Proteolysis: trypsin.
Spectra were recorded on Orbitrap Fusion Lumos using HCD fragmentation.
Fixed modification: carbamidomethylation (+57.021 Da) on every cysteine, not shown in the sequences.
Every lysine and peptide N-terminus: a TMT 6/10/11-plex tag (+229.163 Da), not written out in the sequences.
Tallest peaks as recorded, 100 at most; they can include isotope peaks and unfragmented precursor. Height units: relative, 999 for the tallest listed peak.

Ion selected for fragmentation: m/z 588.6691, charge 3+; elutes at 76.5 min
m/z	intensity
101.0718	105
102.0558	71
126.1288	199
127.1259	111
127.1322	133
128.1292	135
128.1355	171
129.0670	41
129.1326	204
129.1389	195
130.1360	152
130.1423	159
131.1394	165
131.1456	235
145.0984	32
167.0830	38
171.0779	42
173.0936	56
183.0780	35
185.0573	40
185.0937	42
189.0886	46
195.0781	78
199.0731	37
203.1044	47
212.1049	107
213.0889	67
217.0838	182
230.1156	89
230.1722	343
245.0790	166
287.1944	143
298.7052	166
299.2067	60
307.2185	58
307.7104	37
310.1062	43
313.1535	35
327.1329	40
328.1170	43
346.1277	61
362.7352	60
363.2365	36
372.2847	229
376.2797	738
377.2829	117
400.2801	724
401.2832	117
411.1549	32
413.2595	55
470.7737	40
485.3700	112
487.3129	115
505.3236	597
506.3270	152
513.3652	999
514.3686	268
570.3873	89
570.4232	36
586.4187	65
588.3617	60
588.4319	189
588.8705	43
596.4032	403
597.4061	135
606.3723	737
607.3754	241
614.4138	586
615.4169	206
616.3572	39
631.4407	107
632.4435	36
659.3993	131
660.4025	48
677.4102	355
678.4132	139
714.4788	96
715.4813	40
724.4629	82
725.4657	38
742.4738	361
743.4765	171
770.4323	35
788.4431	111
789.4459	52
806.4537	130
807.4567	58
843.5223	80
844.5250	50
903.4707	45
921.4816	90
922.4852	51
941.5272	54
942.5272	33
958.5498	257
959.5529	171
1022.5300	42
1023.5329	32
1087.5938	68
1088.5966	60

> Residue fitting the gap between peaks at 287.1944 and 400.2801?
gap=113.0857; residue=leucine or isoleucine (L/I); residue mass=113.0841

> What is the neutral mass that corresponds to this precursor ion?
Neutral mass = 3 × (m/z − 1.00728) = 1762.985 Da.

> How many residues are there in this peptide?
Length: 12 residues.

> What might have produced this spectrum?
  GILTQTDEATEK, 0.99

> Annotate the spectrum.
101.07 is imm(Q), 102.06 is imm(E), 126.13 is reporter ion, 127.13 is reporter ion, 127.13 is reporter ion, 128.13 is reporter ion, 128.14 is reporter ion, 129.13 is reporter ion, 129.14 is reporter ion, 130.14 is reporter ion, 130.14 is reporter ion, 131.14 is reporter ion, 131.15 is reporter ion, 145.10 is internal-AT-28, 173.09 is internal-AT, 189.09 is internal-TD-28, 199.07 is internal-TD-18, 212.10 is internal-TQ-18, 217.08 is internal-TD, 230.12 is internal-TQ, 230.17 is tag ion, 245.08 is internal-DE, 287.19 is b1, 328.12 is internal-TDE-18, 346.13 is internal-TDE, 372.28 is a2, 376.28 is y1, 377.28 is y1 isotope, 400.28 is b2, 401.28 is b2 isotope, 485.37 is a3, 487.31 is y2-18, 505.32 is y2, 506.33 is y2 isotope, 513.37 is b3, 514.37 is b3 isotope, 586.42 is a4, 588.36 is y3-18, 596.40 is b4-18, 597.41 is b4-18 isotope, 606.37 is y3, 607.38 is y3 isotope, 614.41 is b4, 615.42 is b4 isotope, 659.40 is y4-18, 660.40 is y4-18 isotope, 677.41 is y4, 678.41 is y4 isotope, 714.48 is a5, 715.48 is a5 isotope, 724.46 is b5-18, 725.47 is b5-18 isotope, 742.47 is b5, 743.48 is b5 isotope, 788.44 is y5-18, 789.45 is y5-18 isotope, 806.45 is y5, 807.46 is y5 isotope, 843.52 is b6, 844.53 is b6 isotope, 903.47 is y6-18, 921.48 is y6, 922.49 is y6 isotope, 941.53 is b7-17, 942.53 is b7-17 isotope, 958.55 is b7, 959.55 is b7 isotope, 1022.53 is y7, 1023.53 is y7 isotope, 1087.59 is b8, 1088.60 is b8 isotope

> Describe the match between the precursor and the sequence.
The theoretical m/z is 588.6646, which gives an error of +7.7 ppm.

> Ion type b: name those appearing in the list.
b1, b2, b3, b4, b5, b6, b7 and b8.

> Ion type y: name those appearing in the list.
y1, y2, y3, y4, y5, y6 and y7.